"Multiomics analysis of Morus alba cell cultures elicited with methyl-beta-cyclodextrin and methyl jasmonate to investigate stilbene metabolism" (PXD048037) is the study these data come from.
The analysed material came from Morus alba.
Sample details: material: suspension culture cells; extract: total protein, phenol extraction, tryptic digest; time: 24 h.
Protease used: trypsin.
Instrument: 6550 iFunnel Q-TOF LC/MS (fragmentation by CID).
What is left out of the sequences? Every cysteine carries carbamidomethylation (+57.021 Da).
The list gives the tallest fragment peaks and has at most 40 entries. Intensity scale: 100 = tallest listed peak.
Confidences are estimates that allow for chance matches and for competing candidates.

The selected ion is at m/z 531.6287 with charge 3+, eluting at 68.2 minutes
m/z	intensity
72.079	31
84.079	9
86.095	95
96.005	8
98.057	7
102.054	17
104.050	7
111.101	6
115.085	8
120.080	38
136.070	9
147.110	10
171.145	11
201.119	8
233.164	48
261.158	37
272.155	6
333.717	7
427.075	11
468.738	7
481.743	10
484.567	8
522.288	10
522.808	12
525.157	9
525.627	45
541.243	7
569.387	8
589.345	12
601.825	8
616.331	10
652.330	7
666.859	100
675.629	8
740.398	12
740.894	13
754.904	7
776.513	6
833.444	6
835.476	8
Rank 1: LFTGIVEEMGQIKK
Estimated confidence: 0.40
Could also be: other (0.60)
Measured neutral mass: 1591.864 Da
Marked peaks:
666.86: y12++
86.10: immonium L/I
233.16: a2+
525.63: p-H2O+++
120.08: immonium F
261.16: b2+
72.08: immonium V
102.05: immonium E
740.89: y13++ isotope
740.40: y13++
481.74: y8++
522.29: y9-H2O++
147.11: y1+
616.33: y11++
84.08: immonium K-NH3
104.05: immonium M
833.44: y7+
272.16: int TGI